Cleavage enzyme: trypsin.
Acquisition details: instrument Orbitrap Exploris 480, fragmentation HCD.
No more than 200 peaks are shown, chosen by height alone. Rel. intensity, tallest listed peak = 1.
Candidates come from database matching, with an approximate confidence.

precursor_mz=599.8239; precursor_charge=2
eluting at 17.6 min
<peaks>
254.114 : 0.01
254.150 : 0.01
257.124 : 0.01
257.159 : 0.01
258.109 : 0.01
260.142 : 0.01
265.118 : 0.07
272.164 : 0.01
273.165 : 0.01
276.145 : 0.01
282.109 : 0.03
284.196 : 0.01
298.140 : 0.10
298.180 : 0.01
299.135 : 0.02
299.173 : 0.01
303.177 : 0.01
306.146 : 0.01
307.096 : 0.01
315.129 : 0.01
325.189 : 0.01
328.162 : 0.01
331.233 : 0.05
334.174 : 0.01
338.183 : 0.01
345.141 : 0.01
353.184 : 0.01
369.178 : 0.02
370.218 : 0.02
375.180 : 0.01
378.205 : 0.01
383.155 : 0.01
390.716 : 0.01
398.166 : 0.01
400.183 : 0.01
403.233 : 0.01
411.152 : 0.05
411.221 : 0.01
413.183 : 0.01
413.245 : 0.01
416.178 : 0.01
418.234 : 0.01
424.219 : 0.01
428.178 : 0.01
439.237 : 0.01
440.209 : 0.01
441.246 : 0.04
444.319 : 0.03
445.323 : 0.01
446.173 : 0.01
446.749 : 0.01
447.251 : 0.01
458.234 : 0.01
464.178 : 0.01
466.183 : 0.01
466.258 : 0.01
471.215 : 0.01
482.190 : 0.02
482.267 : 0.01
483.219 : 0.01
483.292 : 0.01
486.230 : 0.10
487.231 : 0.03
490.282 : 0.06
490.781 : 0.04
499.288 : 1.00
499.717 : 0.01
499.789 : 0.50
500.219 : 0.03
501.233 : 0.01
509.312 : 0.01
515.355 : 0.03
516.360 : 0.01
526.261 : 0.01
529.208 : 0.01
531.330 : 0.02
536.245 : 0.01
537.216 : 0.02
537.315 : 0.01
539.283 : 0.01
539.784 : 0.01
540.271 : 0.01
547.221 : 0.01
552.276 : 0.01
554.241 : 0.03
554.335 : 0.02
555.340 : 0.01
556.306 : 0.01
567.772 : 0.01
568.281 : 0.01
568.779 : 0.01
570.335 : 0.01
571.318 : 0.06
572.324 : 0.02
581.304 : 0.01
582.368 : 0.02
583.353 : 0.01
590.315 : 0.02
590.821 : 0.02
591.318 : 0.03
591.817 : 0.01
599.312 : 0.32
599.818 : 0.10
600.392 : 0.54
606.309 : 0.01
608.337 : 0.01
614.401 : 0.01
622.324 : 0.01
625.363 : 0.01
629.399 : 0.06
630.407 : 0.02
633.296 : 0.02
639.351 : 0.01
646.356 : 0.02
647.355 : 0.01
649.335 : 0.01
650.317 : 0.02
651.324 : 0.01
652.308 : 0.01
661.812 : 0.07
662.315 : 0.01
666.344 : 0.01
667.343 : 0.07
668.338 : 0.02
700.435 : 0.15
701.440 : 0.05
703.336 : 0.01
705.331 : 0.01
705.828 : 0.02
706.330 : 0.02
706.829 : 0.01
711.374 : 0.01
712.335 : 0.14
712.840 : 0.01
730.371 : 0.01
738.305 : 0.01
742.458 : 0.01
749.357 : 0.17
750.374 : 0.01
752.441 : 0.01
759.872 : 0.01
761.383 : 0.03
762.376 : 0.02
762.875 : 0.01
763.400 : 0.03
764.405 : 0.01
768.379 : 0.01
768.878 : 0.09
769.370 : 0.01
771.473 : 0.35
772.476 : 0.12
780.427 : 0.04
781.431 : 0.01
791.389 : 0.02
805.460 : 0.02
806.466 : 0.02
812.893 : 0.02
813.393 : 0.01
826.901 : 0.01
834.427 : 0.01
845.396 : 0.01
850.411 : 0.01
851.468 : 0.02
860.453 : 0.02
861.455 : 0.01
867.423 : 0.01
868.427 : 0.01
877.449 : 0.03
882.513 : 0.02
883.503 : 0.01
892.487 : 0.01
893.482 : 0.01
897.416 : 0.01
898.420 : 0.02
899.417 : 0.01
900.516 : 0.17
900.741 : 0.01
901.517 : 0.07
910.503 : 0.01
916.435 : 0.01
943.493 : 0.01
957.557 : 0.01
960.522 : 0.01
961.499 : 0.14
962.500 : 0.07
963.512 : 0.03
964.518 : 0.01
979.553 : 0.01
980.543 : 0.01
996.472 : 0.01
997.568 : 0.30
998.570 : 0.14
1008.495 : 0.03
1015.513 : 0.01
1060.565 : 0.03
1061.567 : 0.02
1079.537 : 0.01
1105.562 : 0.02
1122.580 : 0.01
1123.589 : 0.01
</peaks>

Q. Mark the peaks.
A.
331.233 y3 +IAK
444.319 y4 +L
515.355 y5 +A
629.399 y6 +N
700.435 y7 +A
771.473 y8 +A
900.516 y9 +E
997.568 y10 +P
499.288 y10²⁺
556.306 y11²⁺ +N
299.135 b3 +SNP
428.178 b4 +E
882.513 y9-H2O
979.553 y10-H2O
980.543 y10-NH3
490.282 y10-H2O²⁺
282.109 b3-NH3
411.152 b4-NH3
482.190 b5-NH3
738.305 b8-NH3
850.411 b9-H2O
400.183 a4
257.124 int AAN
298.140 int PEA
299.173 int NAL
328.162 int AANA
369.178 int PEAA
483.219 int PEAAN
445.323 y4 isotope
490.781 y10-H2O²⁺ isotope
499.789 y10²⁺ isotope
516.360 y5 isotope
630.407 y6 isotope
701.440 y7 isotope
772.476 y8 isotope
901.517 y9 isotope
998.570 y10 isotope

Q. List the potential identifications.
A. SNPEAANALIAK
Conf.: high

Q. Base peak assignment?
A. Identity of m/z 499.288: y10²⁺ - the last 10 residues (PEAANALIAK), charge 2+.

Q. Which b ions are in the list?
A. b3 and b4.

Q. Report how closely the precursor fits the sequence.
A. Calculated m/z: 599.8250; error: -1.8 ppm.

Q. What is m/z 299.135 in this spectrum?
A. Assignment for m/z 299.135: b3, i.e. the first 3 residues (SNP), charge 1+.